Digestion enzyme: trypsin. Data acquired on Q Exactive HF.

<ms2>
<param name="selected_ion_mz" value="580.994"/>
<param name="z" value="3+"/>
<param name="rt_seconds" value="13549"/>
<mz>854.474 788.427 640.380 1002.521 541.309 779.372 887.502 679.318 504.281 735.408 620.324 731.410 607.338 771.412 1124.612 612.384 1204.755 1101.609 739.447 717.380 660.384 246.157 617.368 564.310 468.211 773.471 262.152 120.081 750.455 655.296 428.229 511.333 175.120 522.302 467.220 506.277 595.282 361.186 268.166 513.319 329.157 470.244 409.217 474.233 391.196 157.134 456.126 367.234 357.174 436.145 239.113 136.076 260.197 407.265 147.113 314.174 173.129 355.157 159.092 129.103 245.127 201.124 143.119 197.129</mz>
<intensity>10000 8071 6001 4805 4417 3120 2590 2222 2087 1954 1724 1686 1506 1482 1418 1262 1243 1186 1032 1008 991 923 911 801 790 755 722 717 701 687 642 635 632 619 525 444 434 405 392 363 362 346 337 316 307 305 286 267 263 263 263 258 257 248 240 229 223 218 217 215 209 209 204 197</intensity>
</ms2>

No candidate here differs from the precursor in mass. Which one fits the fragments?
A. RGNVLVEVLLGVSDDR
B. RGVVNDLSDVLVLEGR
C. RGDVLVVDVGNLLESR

C, i.e. RGDVLVVDVGNLLESR. Matched fragment ions of the b and y series: 1 for A, 2 for B and 17 for C.

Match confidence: almost certain
Marked peaks:
  175.120 y1+ +R
  262.152 y2+ +S
  391.196 y3+ +E
  504.281 y4+ +L
  617.368 y5+ +L
  731.410 y6+ +N
  788.427 y7+ +G
  887.502 y8+ +V
  1002.521 y9+ +D
  1101.609 y10+ +V
  329.157 b3+ +RGD
  428.229 b4+ +V
  541.309 b5+ +L
  640.380 b6+ +V
  739.447 b7+ +V
  854.474 b8+ +D
  1124.612 b11+ +VGN
  245.127 y2-NH3+
  771.412 y7-NH3+
  513.319 a5+
  612.384 a6+
  314.174 int VVD